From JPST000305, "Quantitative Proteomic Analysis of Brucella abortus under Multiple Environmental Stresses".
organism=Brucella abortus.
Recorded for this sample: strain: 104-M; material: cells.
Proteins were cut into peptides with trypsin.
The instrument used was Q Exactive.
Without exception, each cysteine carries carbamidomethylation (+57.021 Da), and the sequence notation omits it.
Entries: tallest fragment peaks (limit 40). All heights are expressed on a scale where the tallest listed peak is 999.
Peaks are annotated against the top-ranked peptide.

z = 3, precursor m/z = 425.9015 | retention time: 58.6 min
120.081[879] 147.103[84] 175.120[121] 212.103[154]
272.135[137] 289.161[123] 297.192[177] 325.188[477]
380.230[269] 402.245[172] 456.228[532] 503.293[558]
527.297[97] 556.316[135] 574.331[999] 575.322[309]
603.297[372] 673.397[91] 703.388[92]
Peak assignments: 175.120 -> y(1) +R | 289.161 -> y(2) +N | 402.245 -> y(3) +I | 503.293 -> y(4) +T | 574.331 -> y(5) +A | 673.397 -> y(6) +V | 212.103 -> b(3) +PGG | 325.188 -> b(4) +L | 456.228 -> b(5) +M | 603.297 -> b(6) +F | 272.135 -> y(2)-NH3 | 556.316 -> y(5)-H2O | 297.192 -> a(4) | 120.081 -> Imm-F
Top hit: PGGLMFVATINR
Reliability: 0.99
Mods: none; Chemical formula: C57H94N16O15S; Mass error: +1.7 ppm; Intensity explained: 85%; Protein match: Ubiquinone biosynthesis O-methyltransferase (ubiG, Q2YLN5); Residues: 158-169; Organism: Brucella abortus; Observed mass: 1274.683 Da; Residues the ladder does not order: P1-G3